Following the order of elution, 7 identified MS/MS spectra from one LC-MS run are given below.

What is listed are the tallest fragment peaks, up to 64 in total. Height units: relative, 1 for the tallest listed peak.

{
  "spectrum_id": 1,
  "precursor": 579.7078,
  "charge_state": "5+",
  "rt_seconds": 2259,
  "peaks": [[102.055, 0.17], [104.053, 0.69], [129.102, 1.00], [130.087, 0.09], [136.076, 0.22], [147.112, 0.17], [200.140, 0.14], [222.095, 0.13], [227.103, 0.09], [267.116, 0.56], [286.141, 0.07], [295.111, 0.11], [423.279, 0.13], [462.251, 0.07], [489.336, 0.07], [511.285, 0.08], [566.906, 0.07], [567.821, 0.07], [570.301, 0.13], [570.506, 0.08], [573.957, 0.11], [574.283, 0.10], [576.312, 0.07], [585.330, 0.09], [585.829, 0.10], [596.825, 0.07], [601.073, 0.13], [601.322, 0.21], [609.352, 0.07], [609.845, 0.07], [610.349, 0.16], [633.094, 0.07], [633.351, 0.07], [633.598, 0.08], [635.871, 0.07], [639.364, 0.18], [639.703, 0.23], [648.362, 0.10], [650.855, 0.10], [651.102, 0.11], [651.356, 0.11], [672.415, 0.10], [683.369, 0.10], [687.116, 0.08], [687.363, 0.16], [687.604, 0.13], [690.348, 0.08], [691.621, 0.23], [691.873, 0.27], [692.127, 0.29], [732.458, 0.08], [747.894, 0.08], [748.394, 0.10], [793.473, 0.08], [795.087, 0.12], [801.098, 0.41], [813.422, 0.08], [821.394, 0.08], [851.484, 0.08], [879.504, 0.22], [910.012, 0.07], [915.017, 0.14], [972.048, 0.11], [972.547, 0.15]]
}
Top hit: MYAKPETMNAGDLEKALADLDKTIKK (confidence 0.90)
Calculated monoisotopic mass: 2893.4929 Da | Mass error: +3.3 ppm | Backbone bonds with an ion: 12 of 25
Fragment annotation: 102.055 E immonium | 104.053 M immonium | 129.102 y(1)-H2O+ | 130.087 y(1)-NH3+ | 136.076 Y immonium | 147.112 y(1)+ | 267.116 a(2)+ | 286.141 int. GDL | 295.111 b(2)+ | 423.279 y(7)++ | 489.336 y(4)+ | 610.349 y(17)+++ | 648.362 y(18)+++ | 672.415 y(12)++ | 732.458 y(6)+ | 793.473 y(14)++ | 801.098 y(22)+++ | 821.394 b(7)+ | 879.504 y(16)++ | 915.017 y(17)++ | 972.048 y(18)++ | 972.547 y(18)++ 13C

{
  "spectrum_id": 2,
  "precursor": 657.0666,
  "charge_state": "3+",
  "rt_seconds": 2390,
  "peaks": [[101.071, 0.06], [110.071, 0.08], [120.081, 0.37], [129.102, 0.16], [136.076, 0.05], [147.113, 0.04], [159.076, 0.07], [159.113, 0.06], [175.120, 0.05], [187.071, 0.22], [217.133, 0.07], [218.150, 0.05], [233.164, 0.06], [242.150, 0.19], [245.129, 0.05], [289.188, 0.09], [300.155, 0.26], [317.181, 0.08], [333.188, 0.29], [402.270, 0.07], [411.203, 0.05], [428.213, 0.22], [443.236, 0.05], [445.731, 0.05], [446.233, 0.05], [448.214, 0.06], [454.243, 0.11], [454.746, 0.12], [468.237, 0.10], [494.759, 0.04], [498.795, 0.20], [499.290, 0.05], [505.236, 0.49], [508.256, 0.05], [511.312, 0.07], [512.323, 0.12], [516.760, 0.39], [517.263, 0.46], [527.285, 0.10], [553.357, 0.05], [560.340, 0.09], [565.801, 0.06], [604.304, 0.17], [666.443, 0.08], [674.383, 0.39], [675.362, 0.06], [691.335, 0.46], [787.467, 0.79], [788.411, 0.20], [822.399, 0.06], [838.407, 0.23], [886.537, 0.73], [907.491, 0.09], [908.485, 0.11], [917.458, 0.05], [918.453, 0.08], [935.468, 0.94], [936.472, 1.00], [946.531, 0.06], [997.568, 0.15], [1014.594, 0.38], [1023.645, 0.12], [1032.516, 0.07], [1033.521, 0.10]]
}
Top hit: KMALILFEPFIIHRLK (confidence 0.90)
Calculated monoisotopic mass: 1968.1747 Da | Mass error: +1.7 ppm | Backbone bonds with an ion: 4 of 15
Fragment annotation: 110.071 H immonium | 120.081 F immonium | 129.102 y(1)-H2O+ | 147.113 y(1)+ | 512.323 y(8)++ | 553.357 y(4)+ | 666.443 y(5)+ | 946.531 b(8)+ | 1023.645 y(8)+
Likely co-fragmented peptide: DALQVLNSALAAK, charge 2, m/z 657.37; its peaks: 187.071 b(2)+ | 218.150 y(2)+ | 289.188 y(3)+ | 300.155 b(3)+ | 402.270 y(4)+ | 428.213 b(4)+ | 527.285 b(5)+ | 560.340 y(6)+ | 674.383 y(7)+ | 787.467 y(8)+ | 886.537 y(9)+ | 1014.594 y(10)+

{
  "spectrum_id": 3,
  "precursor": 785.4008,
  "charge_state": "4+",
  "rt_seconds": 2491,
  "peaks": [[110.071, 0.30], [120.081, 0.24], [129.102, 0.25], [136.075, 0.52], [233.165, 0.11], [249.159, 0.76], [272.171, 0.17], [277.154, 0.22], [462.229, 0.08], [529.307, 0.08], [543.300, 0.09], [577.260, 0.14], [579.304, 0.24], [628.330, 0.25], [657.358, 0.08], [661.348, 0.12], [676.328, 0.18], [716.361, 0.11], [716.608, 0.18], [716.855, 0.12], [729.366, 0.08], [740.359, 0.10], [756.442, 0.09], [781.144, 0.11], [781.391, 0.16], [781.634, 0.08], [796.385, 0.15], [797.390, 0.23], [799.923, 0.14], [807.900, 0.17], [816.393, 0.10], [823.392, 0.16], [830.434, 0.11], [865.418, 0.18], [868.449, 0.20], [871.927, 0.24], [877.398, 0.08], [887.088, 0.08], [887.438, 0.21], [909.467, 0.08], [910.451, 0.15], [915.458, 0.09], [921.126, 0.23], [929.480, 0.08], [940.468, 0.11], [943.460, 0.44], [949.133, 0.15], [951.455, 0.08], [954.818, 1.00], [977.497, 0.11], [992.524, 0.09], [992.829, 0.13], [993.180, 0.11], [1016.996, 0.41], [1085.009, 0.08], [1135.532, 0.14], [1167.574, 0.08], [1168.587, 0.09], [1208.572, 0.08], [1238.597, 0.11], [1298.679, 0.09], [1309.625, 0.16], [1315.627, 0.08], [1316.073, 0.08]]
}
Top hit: YITTGKAENKFGVDFERIESLYEMAAR (confidence 0.90)
Calculated monoisotopic mass: 3137.5492 Da | Mass error: +7.9 ppm | Backbone bonds with an ion: 9 of 26
Fragment annotation: 120.081 F immonium | 136.075 Y immonium | 249.159 a(2)+ | 277.154 b(2)+ | 716.361 y(25)++++ | 716.608 y(25)++++ 13C | 716.855 y(25)++++ 13C2 | 781.144 precursor-NH3++++ | 781.391 precursor-NH3++++ 13C | 807.900 y(13)++ | 865.418 y(14)++ | 868.449 y(22)+++ | 887.438 y(23)+++ | 921.126 y(24)+++ | 940.468 y(8)+ | 943.460 y(16)++ | 954.818 y(25)+++ | 1016.996 y(17)++

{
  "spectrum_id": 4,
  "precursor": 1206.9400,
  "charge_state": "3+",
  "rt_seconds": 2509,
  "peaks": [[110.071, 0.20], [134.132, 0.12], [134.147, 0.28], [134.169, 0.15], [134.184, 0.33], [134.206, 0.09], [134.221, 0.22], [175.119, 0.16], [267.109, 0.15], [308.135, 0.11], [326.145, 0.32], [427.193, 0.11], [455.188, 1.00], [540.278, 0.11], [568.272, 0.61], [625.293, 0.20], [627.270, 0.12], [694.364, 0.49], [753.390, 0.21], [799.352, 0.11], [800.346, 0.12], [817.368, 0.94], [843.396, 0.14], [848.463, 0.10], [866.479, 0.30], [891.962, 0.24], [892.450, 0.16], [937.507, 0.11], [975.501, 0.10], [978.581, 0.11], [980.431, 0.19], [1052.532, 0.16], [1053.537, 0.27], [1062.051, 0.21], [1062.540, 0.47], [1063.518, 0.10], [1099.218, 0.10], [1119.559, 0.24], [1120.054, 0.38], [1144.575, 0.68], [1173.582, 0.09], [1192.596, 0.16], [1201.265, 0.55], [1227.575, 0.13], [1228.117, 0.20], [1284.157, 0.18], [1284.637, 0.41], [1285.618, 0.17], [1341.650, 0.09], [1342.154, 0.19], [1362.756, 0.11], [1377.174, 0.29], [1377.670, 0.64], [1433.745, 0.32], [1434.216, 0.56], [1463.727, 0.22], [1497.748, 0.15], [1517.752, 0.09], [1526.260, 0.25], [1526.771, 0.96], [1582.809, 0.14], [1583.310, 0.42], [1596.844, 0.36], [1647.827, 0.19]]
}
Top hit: TSHEIGKIADITDDTLNGMIKQEWLDSFRER (confidence 0.90)
Calculated monoisotopic mass: 3617.7784 Da | Mass error: +5.5 ppm | Backbone bonds with an ion: 14 of 30
Fragment annotation: 110.071 H immonium | 175.119 y(1)+ | 308.135 b(3)-H2O+ | 326.145 b(3)+ | 427.193 a(4)+ | 455.188 b(4)+ | 540.278 a(5)+ | 568.272 b(5)+ | 625.293 b(6)+ | 694.364 y(5)+ | 753.390 b(7)+ | 848.463 b(8)-H2O+ | 866.479 b(8)+ | 937.507 b(9)+ | 1052.532 b(10)+ | 1053.537 y(17)-NH3++ | 1062.051 y(17)++ | 1063.518 b(20)++ | 1119.559 y(18)++ | 1120.054 y(18)++ 13C | 1201.265 precursor-NH3+++ | 1227.575 y(20)++ | 1341.650 y(22)++ | 1342.154 y(22)++ 13C | 1377.174 y(23)++ | 1377.670 y(23)++ 13C | 1497.748 y(25)++ | 1517.752 y(26)-NH3++ | 1526.260 y(26)++ | 1582.809 y(27)++ | 1583.310 y(27)++ 13C

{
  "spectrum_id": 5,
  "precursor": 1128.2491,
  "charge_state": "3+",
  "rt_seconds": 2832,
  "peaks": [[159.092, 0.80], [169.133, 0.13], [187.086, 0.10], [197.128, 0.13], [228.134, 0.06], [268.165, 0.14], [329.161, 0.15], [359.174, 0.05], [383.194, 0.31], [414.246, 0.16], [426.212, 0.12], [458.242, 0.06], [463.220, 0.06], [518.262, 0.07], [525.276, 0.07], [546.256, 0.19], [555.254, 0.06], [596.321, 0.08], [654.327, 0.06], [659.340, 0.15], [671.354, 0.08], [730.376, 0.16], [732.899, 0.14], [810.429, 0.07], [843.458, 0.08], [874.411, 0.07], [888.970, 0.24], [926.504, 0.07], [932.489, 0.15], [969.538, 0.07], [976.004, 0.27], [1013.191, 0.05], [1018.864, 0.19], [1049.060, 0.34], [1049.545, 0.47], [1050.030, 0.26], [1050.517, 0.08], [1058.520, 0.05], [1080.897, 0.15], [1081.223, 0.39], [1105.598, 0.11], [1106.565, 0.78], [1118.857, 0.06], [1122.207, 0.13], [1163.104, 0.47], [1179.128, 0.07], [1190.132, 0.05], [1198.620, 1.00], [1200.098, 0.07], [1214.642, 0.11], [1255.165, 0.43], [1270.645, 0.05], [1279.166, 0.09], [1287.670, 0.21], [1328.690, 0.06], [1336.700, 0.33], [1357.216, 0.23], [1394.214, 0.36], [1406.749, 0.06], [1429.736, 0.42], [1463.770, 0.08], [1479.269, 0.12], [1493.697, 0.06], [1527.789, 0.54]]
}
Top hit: AAWPVADYIAINFSSPNTPGLRDLQAAEPAAR (confidence 0.99)
Calculated monoisotopic mass: 3381.7106 Da | Mass error: +4.4 ppm | Backbone bonds with an ion: 16 of 31
Fragment annotation: 159.092 W immonium | 169.133 int. PV-CO | 197.128 int. PV | 268.165 int. PVA | 329.161 b(3)+ | 383.194 int. PVAD | 414.246 y(4)+ | 426.212 b(4)+ | 463.220 int. ADYI | 525.276 b(5)+ | 546.256 int. PVADY | 596.321 b(6)+ | 659.340 int. PVADYI | 732.899 y(14)++ | 874.411 b(8)+ | 888.970 y(17)++ | 926.504 y(9)+ | 932.489 y(18)++ | 976.004 y(19)++ | 1018.864 y(29)+++ | 1049.545 y(20)++ | 1058.520 b(10)+ | 1106.565 y(21)++ | 1163.104 y(22)++ | 1198.620 y(23)++ | 1255.165 y(24)++ | 1336.700 y(25)++ | 1394.214 y(26)++ | 1429.736 y(27)++ | 1479.269 y(28)++ | 1527.789 y(29)++
Likely co-fragmented peptide: GGLMVNVGVEAFLPGSQVDIIPPRDLNEYVGK, charge 3, m/z 1128.58; its peaks: 228.134 b(3)+ | 359.174 b(4)+ | 458.242 b(5)+ | 671.354 b(7)+ | 1287.670 b(13)+

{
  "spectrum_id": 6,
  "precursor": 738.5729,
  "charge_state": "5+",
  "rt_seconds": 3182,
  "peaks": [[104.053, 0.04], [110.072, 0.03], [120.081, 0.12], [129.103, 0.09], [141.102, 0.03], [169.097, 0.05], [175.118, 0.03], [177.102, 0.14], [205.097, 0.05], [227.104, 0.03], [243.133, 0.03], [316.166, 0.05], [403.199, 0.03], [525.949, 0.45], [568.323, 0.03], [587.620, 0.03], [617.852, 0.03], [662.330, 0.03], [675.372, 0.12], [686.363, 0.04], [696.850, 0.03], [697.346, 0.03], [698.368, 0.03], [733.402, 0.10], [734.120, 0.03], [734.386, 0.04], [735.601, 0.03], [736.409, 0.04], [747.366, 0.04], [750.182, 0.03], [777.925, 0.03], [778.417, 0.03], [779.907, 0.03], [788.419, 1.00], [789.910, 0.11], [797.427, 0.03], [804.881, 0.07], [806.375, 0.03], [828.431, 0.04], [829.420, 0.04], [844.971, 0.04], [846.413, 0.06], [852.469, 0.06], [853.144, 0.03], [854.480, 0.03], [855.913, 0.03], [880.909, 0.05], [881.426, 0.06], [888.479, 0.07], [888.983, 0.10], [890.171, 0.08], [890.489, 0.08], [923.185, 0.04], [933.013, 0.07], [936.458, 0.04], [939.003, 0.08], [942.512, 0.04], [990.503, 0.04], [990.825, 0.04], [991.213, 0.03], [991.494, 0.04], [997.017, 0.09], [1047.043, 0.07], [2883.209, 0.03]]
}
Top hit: GFPAFSIYGKDVQDATDTSIPEDVAEKILRFCR (confidence 0.90)
Calculated monoisotopic mass: 3687.8243 Da | Mass error: +1.0 ppm | Backbone bonds with an ion: 11 of 32
Fragment annotation: 120.081 F immonium | 141.102 int. PA-CO | 169.097 int. PA | 175.118 y(1)+ | 177.102 a(2)+ | 205.097 b(2)+ | 227.104 int. PE | 316.166 int. FPA | 403.199 int. PAFS | 525.949 y(13)+++ | 568.323 y(9)++ | 617.852 y(10)++ | 675.372 y(11)++ | 696.850 b(13)-H2O++ | 697.346 b(13)-NH3++ | 698.368 y(18)+++ | 779.907 y(13)-NH3++ | 788.419 y(13)++ | 844.971 y(14)++ | 888.479 y(15)++ | 888.983 y(15)++ 13C | 939.003 y(16)++ | 990.503 y(26)+++ | 1047.043 y(18)++

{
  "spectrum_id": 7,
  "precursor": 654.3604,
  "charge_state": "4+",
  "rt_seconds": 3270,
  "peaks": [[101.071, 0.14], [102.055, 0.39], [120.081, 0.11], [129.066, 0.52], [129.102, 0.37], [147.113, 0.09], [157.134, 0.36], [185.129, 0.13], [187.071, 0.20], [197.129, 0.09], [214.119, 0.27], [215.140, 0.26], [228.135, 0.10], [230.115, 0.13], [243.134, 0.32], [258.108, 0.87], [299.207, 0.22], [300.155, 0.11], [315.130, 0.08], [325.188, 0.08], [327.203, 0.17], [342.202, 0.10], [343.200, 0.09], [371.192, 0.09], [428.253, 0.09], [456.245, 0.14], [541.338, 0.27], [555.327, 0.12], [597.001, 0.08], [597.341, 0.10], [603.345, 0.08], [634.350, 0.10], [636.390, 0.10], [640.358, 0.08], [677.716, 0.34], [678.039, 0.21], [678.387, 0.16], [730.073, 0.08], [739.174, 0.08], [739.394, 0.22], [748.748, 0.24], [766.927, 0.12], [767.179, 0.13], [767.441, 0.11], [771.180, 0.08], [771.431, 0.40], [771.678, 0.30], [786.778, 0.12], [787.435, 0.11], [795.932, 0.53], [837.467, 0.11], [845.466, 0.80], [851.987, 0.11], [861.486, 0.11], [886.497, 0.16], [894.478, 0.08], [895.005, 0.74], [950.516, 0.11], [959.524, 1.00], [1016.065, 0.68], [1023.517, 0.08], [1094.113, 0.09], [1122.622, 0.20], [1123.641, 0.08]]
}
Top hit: AGELGGVLEVVLNRLAEYQEKAQK (confidence 0.99)
Calculated monoisotopic mass: 2613.4126 Da | Mass error: -0.0 ppm | Backbone bonds with an ion: 14 of 23
Fragment annotation: 101.071 a(2)+ | 102.055 E immonium | 129.066 b(2)+ | 129.102 y(1)-H2O+ | 147.113 y(1)+ | 157.134 int. LA-CO | 185.129 int. LA | 187.071 int. GE | 214.119 int. GGV | 215.140 int. EL-CO | 228.135 int. LN | 230.115 a(3)+ | 243.134 int. EL | 258.108 b(3)+ | 300.155 int. GEL | 327.203 int. VLN | 342.202 int. VLE | 343.200 a(4)+ | 371.192 b(4)+ | 597.001 y(15)+++ | 603.345 y(5)+ | 677.716 y(17)+++ | 739.394 y(12)++ | 748.748 y(20)+++ | 795.932 y(13)++ | 845.466 y(14)++ | 851.987 b(17)-H2O++ | 886.497 y(15)-NH3++ | 894.478 y(7)+ | 895.005 y(15)++ | 950.516 y(16)-H2O++ | 959.524 y(16)++ | 1016.065 y(17)++ | 1023.517 y(8)+ | 1094.113 y(19)++ | 1122.622 y(20)++

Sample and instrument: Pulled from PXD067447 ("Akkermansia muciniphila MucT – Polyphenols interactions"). The material is from Akkermansia muciniphila ATCC BAA-835. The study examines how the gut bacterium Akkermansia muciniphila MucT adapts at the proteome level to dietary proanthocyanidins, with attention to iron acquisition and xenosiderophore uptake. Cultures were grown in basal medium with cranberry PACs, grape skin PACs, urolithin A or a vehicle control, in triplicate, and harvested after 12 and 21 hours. Experimental condition: strain: MucT (ATCC BAA-835); material: cells; medium: basal medium; treatment: vehicle control; time: 12 h. Peptides were generated by digestion with trypsin. The measurements used Orbitrap Exploris 480 as the mass spectrometer and HCD for fragmentation.